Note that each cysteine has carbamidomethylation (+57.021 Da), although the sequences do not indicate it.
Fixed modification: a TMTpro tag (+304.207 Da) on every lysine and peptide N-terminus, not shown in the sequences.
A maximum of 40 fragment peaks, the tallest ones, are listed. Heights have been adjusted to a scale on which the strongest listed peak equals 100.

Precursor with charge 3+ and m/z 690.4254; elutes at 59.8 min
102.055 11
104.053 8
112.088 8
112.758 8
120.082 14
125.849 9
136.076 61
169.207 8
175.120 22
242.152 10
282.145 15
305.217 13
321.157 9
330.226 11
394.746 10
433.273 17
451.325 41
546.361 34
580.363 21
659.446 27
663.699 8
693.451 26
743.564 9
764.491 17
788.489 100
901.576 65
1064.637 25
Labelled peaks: 102.055 (imm(E)), 136.076 (imm(Y)), 242.152 (LQ internal), 305.217 (intact tag), 433.273 (b1), 451.325 (y1), 546.361 (b2), 580.363 (y2), 659.446 (b3), 693.451 (y3), 764.491 (y4), 788.489 (b4), 901.576 (b5), 1064.637 (b6)
First choice: QLLELYLQALEK
P(correct): 99%
Monoisotopic mass: 2068.2429 Da
From protein: DNA fragmentation factor subunit alpha (Dffa, O54786)
Location: 190-201
Stretches of unproven order: L7-Q8

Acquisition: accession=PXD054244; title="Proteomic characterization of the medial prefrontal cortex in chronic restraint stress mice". The sample was obtained from Mus musculus. Proteolysis: trypsin. The mass spectrometer was Orbitrap Fusion Lumos.